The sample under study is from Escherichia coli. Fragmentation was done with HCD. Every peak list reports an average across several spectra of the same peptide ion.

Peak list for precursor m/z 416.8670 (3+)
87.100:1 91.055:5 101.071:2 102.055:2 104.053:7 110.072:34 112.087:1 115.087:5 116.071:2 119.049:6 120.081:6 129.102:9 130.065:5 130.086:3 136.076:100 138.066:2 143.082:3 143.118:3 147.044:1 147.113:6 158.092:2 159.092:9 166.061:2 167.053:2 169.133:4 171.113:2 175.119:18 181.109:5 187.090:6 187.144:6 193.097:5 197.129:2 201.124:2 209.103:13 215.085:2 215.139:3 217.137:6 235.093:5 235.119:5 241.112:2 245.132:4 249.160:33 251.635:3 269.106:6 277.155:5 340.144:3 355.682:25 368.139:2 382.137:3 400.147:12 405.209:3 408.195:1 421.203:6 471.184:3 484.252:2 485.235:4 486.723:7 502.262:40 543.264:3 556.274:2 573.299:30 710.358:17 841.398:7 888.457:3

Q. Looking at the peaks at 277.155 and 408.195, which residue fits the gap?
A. The distance between the peaks is 131.040, which fits the residue mass of methionine (M), 131.040.

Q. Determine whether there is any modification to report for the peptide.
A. No, none.

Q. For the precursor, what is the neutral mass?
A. A neutral mass of 1247.579 Da follows from (m/z − 1.00728) × 3.

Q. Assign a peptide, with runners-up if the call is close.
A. YIMMHAPTER - firm

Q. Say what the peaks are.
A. 102.06 = immonium E; 104.05 = immonium M; 110.07 = immonium H; 112.09 = immonium R-NH3; 136.08 = immonium Y; 158.09 = y1-NH3; 175.12 = y1; 181.11 = int(HA-CO); 209.10 = int(HA); 217.14 = int(IM-CO); 241.11 = int(MH-CO); 245.13 = int(IM); 249.16 = a2; 251.64 = y4^2; 269.11 = int(MH); 277.16 = b2; 340.14 = int(MHA); 355.68 = y6^2; 400.15 = int(MMH); 405.21 = y3; 408.20 = b3; 421.20 = y7^2; 471.18 = int(MMHA); 484.25 = y4-H2O; 485.24 = y4-NH3; 486.72 = y8^2; 502.26 = y4; 543.26 = y9^2; 556.27 = y5-NH3; 573.30 = y5; 710.36 = y6; 841.40 = y7

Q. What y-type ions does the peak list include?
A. y1, y3, y4, y5, y6, y7, y8 and y9.

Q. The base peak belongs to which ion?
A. The m/z 136.076 peak is immonium Y, meaning the immonium ion of tyrosine.